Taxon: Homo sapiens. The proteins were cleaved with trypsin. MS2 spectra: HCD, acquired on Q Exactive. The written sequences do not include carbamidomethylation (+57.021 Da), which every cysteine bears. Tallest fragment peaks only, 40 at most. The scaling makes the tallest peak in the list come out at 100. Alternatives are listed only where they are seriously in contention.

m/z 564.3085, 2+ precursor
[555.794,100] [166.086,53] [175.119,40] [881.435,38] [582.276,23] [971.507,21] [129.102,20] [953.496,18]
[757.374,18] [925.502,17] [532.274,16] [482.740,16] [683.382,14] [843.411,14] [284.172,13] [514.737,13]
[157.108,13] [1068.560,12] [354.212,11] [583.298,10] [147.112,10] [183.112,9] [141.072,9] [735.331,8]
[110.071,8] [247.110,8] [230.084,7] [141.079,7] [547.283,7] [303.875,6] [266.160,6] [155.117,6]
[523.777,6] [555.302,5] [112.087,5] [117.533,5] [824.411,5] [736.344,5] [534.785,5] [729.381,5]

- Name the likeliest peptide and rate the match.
  RKCPSQPVR
Reliability: very high, 99%

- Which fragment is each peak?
  imm R-NH3 (112.087); y1-H2O+ (157.108); y1+ (175.119); y3-NH3+ (354.212); precursor-H2O++ (555.302); precursor-NH3++ (555.794); y6+ (683.382); a6+ (729.381); b6+ (757.374); y7+ (843.411); a8+ (925.502); b8+ (953.496); y8+ (971.507)

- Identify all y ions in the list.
  y1, y6, y7 and y8.